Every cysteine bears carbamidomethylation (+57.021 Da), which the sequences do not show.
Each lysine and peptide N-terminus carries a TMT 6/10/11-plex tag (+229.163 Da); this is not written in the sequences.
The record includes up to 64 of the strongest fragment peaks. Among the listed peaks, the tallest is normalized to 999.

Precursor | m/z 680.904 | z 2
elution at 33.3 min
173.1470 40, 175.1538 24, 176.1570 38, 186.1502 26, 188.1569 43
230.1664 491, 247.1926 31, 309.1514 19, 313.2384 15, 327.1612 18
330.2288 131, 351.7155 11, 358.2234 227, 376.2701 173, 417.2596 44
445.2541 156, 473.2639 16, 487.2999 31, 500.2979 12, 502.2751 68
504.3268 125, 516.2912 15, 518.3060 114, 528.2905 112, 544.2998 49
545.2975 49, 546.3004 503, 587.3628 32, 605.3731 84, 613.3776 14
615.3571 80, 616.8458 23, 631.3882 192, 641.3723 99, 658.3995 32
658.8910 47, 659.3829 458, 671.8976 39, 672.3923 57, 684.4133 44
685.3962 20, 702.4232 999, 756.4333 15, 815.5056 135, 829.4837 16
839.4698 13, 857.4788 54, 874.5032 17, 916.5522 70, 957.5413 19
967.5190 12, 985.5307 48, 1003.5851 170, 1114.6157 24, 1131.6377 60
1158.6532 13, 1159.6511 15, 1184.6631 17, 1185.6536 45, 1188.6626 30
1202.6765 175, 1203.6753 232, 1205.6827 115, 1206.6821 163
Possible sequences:
1) QSTLPTQK, near certain
Theoretical neutral mass: 1359.8128 Da | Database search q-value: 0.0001 | From protein: Connector enhancer of kinase suppressor of ras 2 (Cnksr2, Q80YA9) | Protein positions: 807-814 | Neutral mass: 1359.793 Da | Residues whose order the peaks leave open: none
Assignments:
* 702.4232 = y4
* 546.3004 = b3
* 230.1664 = intact tag
* 659.3829 = b4
* 358.2234 = b1
* 631.3882 = a4
* 376.2701 = y1
* 1003.5851 = y7
* 445.2541 = b2
* 815.5056 = y5
* 330.2288 = a1
* 504.3268 = y2
* 518.3060 = a3
* 528.2905 = b3-18
* 641.3723 = b4-18
* 605.3731 = y3
* 916.5522 = y6
* 672.3923 = p-17^2
* 857.4788 = b6
* 985.5307 = b7
* 684.4133 = y4-18
* 417.2596 = a2
* 671.8976 = p-18^2
* 587.3628 = y3-18
* 487.2999 = y2-17
* 685.3962 = y4-17
* 957.5413 = a7
* 309.1514 = PTQ-18 internal
* 327.1612 = PTQ internal
* 829.4837 = a6
* 756.4333 = b5
* 839.4698 = b6-18
* 967.5190 = b7-18
* 351.7155 = y4^2

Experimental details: Material from Mus musculus was analysed. Conditions of this sample: run type: fraction series; material: striatum; mixed conditions: vehicle + L-dopa and sitagliptin + L-dopa; fraction: fraction 01. The protease here was trypsin. The measurements used Orbitrap Exploris 240 as the mass spectrometer and HCD for fragmentation.